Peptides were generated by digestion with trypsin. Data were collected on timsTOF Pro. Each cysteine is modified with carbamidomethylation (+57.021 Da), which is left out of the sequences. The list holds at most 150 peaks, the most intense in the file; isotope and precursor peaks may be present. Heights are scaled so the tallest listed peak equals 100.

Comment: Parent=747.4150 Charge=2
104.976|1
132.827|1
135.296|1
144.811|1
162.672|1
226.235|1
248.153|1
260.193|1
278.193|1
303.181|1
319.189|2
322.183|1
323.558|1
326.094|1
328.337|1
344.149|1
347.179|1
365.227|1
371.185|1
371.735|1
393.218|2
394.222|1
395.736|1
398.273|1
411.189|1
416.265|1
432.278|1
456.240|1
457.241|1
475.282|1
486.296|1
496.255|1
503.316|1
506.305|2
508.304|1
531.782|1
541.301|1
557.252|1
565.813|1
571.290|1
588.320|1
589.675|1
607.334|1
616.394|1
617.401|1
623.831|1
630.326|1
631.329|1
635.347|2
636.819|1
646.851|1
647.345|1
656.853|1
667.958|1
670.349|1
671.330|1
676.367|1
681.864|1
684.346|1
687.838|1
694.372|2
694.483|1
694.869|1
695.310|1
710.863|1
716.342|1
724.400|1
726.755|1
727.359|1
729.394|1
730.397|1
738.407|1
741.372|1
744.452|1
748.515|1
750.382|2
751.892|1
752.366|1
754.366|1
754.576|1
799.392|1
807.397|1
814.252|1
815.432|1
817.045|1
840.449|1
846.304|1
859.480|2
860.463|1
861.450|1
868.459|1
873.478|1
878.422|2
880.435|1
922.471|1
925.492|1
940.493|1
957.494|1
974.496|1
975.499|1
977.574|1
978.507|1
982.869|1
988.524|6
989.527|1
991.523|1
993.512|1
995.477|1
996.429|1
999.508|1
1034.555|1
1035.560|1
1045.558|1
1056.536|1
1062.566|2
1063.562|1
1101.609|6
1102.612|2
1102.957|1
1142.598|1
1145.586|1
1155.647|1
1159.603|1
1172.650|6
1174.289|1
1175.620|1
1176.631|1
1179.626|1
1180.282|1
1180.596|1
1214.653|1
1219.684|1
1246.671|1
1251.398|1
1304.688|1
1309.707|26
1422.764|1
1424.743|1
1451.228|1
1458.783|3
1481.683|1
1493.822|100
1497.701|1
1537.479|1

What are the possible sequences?
#1 AIHALEDQLALATK (prob. 99%)

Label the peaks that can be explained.
322.18: b3, 365.23: a4, 393.22: b4, 394.22: b4 isotope, 432.28: y4, 486.30: y5-NH3, 496.26: b9 2+, 503.32: y5, 506.31: b5, 531.78: b10 2+, 588.32: b11 2+, 616.39: y6, 617.40: y6 isotope, 623.83: b12 2+, 635.35: b6, 646.85: y12-NH3 2+, 738.41: prec-H2O 2+, 744.45: y7, 750.38: b7, 859.48: y8, 878.42: b8, 974.50: b9-NH3, 975.50: b9-NH3 isotope, 988.52: y9, 989.53: y9 isotope, 991.52: b9, 1034.56: a10, 1062.57: b10, 1063.56: b10 isotope, 1101.61: y10, 1102.61: y10 isotope, 1172.65: y11, 1175.62: b11, 1246.67: b12, 1309.71: y12, 1422.76: y13, 1493.82: prec

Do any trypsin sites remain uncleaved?
None present.

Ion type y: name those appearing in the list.
y4, y5, y6, y7, y8, y9, y10, y11, y12 and y13.

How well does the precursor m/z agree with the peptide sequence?
theoretical_mz=747.4197; error=-6.4 ppm.

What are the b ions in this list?
b3, b4, b5, b6, b7, b8, b9, b10, b11 and b12.